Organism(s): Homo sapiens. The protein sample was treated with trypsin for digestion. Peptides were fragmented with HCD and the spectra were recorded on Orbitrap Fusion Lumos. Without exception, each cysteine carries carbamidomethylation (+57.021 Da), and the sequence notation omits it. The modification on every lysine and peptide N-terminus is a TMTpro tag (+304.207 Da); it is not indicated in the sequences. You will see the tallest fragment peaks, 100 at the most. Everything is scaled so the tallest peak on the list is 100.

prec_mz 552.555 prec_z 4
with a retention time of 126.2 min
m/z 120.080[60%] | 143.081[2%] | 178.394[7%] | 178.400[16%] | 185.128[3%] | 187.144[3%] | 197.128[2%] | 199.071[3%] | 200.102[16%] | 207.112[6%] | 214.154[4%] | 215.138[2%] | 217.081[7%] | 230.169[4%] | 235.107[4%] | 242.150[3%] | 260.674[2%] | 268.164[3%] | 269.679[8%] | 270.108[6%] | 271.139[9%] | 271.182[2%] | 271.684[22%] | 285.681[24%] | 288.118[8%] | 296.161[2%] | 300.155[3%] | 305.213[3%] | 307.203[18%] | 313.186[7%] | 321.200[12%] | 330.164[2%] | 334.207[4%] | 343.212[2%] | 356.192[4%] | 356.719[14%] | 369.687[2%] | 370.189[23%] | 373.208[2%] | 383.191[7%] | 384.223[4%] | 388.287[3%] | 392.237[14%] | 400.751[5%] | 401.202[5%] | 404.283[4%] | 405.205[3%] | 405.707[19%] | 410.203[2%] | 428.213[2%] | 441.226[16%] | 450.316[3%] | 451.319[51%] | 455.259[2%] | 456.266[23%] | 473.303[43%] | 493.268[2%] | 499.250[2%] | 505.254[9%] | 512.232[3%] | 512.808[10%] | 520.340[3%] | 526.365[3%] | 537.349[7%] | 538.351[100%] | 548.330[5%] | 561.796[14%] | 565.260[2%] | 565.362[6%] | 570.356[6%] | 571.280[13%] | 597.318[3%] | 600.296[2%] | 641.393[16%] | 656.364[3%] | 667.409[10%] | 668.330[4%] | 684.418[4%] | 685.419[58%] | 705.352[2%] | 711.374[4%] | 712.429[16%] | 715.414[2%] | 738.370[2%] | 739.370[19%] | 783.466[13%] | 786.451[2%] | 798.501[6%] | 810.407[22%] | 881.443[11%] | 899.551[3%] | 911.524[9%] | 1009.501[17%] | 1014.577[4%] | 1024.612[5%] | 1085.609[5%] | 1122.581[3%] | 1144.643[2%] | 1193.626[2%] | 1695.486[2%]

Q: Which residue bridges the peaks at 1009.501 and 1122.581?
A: Spacing 113.080 -> leucine or isoleucine (L/I), residue mass 113.084.

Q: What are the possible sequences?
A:
1) VS[+79.9663]PAAAQLADTLFSK, probability 99%

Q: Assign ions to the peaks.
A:
imm. F: 120.080
internal AA: 143.081
internal LA: 185.128
internal TL-CO: 187.144
internal TL-H2O: 197.128
internal DT-H2O: 199.071
internal AQ: 200.102
internal FS-CO: 207.112
internal QL-CO: 214.154
internal TL: 215.138
internal DT: 217.081
internal FS: 235.107
internal QL: 242.150
y2-H2O++: 260.674
y2++: 269.679
internal ADT-H2O: 270.108
internal AAQ: 271.139
internal ADT: 288.118
internal LAD: 300.155
cleaved tag: 305.213
internal AQL: 313.186
internal DTL: 330.164
y3-H2O++: 334.207
y3++: 343.212
internal AAQL: 384.223
internal LADT: 401.202
b1+: 404.283
internal QLAD: 428.213
y1+: 451.319
b2-H3PO4+: 473.303
y2-H2O+: 520.340
y2+: 538.351
b3-H3PO4+: 570.356
b2+: 571.280
b4-H3PO4+: 641.393
y3-H2O+: 667.409
b3+: 668.330
y3+: 685.419
a4+: 711.374
b5-H3PO4+: 712.429
b4+: 739.370
b6-H3PO4+: 783.466
y4+: 798.501
b5+: 810.407
b6+: 881.443
y5+: 899.551
b7-H3PO4+: 911.524
b7+: 1009.501
y6+: 1014.577
b8-H3PO4+: 1024.612
y7+: 1085.609
b8+: 1122.581
b9+: 1193.626

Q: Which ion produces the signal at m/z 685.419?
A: The ion y3+ gives the peak at m/z 685.419; it corresponds to the last 3 residues (FSK), charge 1+.